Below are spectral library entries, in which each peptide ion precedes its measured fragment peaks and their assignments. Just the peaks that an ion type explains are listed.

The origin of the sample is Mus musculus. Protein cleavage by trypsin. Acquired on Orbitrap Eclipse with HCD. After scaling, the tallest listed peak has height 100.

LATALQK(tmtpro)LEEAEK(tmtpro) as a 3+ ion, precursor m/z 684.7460
  m_z: 145.097 relInt: 13 annotation: internal AT-CO
  m_z: 155.082 relInt: 17 annotation: internal AT-H2O
  m_z: 157.134 relInt: 44 annotation: a2
  m_z: 173.092 relInt: 34 annotation: internal AT
  m_z: 185.129 relInt: 68 annotation: b2
  m_z: 226.119 relInt: 34 annotation: internal ATA-H2O
  m_z: 242.150 relInt: 31 annotation: internal LQ
  m_z: 243.134 relInt: 9 annotation: internal LE
  m_z: 244.129 relInt: 10 annotation: internal ATA
  m_z: 268.166 relInt: 66 annotation: b3-H2O
  m_z: 286.177 relInt: 57 annotation: b3
  m_z: 305.215 relInt: 78 annotation: intact tag
  m_z: 313.187 relInt: 16 annotation: internal ALQ
  m_z: 329.218 relInt: 18 annotation: a4
  m_z: 339.203 relInt: 53 annotation: b4-H2O
  m_z: 357.214 relInt: 38 annotation: b4
  m_z: 442.303 relInt: 12 annotation: a5
  m_z: 451.320 relInt: 100 annotation: y1
  m_z: 452.287 relInt: 9 annotation: b5-H2O
  m_z: 470.298 relInt: 11 annotation: b5
  m_z: 506.828 relInt: 9 annotation: b7-H2O++
  m_z: 546.394 relInt: 24 annotation: internal K(tmtpro)L
  m_z: 561.368 relInt: 53 annotation: internal QK(tmtpro)
  m_z: 580.363 relInt: 60 annotation: y2
  m_z: 651.400 relInt: 98 annotation: y3
  m_z: 657.427 relInt: 12 annotation: internal K(tmtpro)LE-H2O
  m_z: 674.453 relInt: 42 annotation: internal LQK(tmtpro)
  m_z: 675.441 relInt: 14 annotation: internal K(tmtpro)LE
  m_z: 727.940 relInt: 34 annotation: y7++
  m_z: 745.489 relInt: 13 annotation: internal ALQK(tmtpro)
  m_z: 762.432 relInt: 20 annotation: y4-H2O
  m_z: 780.443 relInt: 90 annotation: y4
  m_z: 783.461 relInt: 17 annotation: y8-NH3++
  m_z: 791.969 relInt: 23 annotation: y8++
  m_z: 792.470 relInt: 33 annotation: y8++ 13C
  m_z: 803.495 relInt: 15 annotation: internal QK(tmtpro)LE
  m_z: 848.511 relInt: 9 annotation: y9++
  m_z: 891.474 relInt: 21 annotation: y5-H2O
  m_z: 909.485 relInt: 67 annotation: y5
  m_z: 1022.570 relInt: 43 annotation: y6
Confidence in the match: very strong

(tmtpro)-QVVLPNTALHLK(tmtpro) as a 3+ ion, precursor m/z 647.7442
  m_z: 110.071 relInt: 31 annotation: imm. H
  m_z: 212.103 relInt: 12 annotation: internal PN
  m_z: 223.156 relInt: 7 annotation: internal LH-CO
  m_z: 251.150 relInt: 10 annotation: internal LH
  m_z: 295.140 relInt: 19 annotation: internal PNT-H2O
  m_z: 305.215 relInt: 11 annotation: intact tag
  m_z: 313.151 relInt: 14 annotation: internal PNT
  m_z: 351.235 relInt: 22 annotation: y3++
  m_z: 384.187 relInt: 6 annotation: internal PNTA
  m_z: 407.778 relInt: 4 annotation: y4++
  m_z: 433.274 relInt: 24 annotation: b1
  m_z: 451.320 relInt: 74 annotation: y1
  m_z: 504.347 relInt: 4 annotation: a2
  m_z: 532.342 relInt: 39 annotation: b2
  m_z: 564.405 relInt: 70 annotation: y2
  m_z: 599.368 relInt: 4 annotation: y8++
  m_z: 631.411 relInt: 60 annotation: b3
  m_z: 634.331 relInt: 5 annotation: internal PNTALH
  m_z: 701.464 relInt: 42 annotation: y3
  m_z: 716.500 relInt: 4 annotation: a4
  m_z: 744.495 relInt: 100 annotation: b4
  m_z: 814.549 relInt: 9 annotation: y4
  m_z: 885.587 relInt: 4 annotation: y5
  m_z: 1127.675 relInt: 6 annotation: b8
  m_z: 1128.680 relInt: 7 annotation: b8 13C
  m_z: 1197.729 relInt: 15 annotation: y8
  m_z: 1198.732 relInt: 15 annotation: y8 13C
  m_z: 1240.759 relInt: 9 annotation: b9
  m_z: 1241.763 relInt: 9 annotation: b9 13C
Confidence in the match: very strong

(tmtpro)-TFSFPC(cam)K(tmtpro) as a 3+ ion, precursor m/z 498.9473
  m_z: 120.081 relInt: 96 annotation: imm. F
  m_z: 230.096 relInt: 12 annotation: internal PC(cam)-CO
  m_z: 258.091 relInt: 6 annotation: internal PC(cam)
  m_z: 297.666 relInt: 1 annotation: y2-NH3++
  m_z: 305.215 relInt: 11 annotation: intact tag
  m_z: 306.179 relInt: 8 annotation: y2++
  m_z: 354.706 relInt: 49 annotation: y3++
  m_z: 378.268 relInt: 4 annotation: a1
  m_z: 406.263 relInt: 37 annotation: b1
  m_z: 451.320 relInt: 58 annotation: y1
  m_z: 525.336 relInt: 9 annotation: a2
  m_z: 535.321 relInt: 7 annotation: b2-H2O
  m_z: 553.331 relInt: 42 annotation: b2
  m_z: 594.324 relInt: 3 annotation: y2-NH3
  m_z: 611.351 relInt: 100 annotation: y2
  m_z: 612.368 relInt: 24 annotation: a3
  m_z: 622.353 relInt: 69 annotation: b3-H2O
  m_z: 640.363 relInt: 92 annotation: b3
  m_z: 708.404 relInt: 60 annotation: y3
  m_z: 759.437 relInt: 26 annotation: a4
  m_z: 769.421 relInt: 11 annotation: b4-H2O
  m_z: 787.432 relInt: 17 annotation: b4
Confidence in the match: very strong

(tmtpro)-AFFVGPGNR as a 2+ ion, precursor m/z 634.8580
  m_z: 120.081 relInt: 10 annotation: imm. F
  m_z: 158.092 relInt: 12 annotation: y1-NH3
  m_z: 175.119 relInt: 46 annotation: y1
  m_z: 212.103 relInt: 6 annotation: internal GPG
  m_z: 269.125 relInt: 11 annotation: internal PGN
  m_z: 272.135 relInt: 17 annotation: y2-NH3
  m_z: 305.215 relInt: 15 annotation: intact tag
  m_z: 326.146 relInt: 11 annotation: internal GPGN
  m_z: 348.257 relInt: 18 annotation: a1
  m_z: 376.252 relInt: 54 annotation: b1
  m_z: 426.210 relInt: 44 annotation: y4-NH3
  m_z: 443.236 relInt: 30 annotation: y4
  m_z: 483.231 relInt: 67 annotation: y5-NH3
  m_z: 495.325 relInt: 9 annotation: a2
  m_z: 500.258 relInt: 51 annotation: y5
  m_z: 523.320 relInt: 59 annotation: b2
  m_z: 582.300 relInt: 15 annotation: y6-NH3
  m_z: 599.326 relInt: 30 annotation: y6
  m_z: 625.852 relInt: 12 annotation: prec-H2O++
  m_z: 626.344 relInt: 11 annotation: prec-NH3++
  m_z: 642.394 relInt: 28 annotation: a3
  m_z: 670.389 relInt: 100 annotation: b3
  m_z: 741.462 relInt: 14 annotation: a4
  m_z: 746.395 relInt: 29 annotation: y7
  m_z: 769.457 relInt: 59 annotation: b4
  m_z: 826.479 relInt: 57 annotation: b5
  m_z: 893.463 relInt: 54 annotation: y8
Confidence in the match: very strong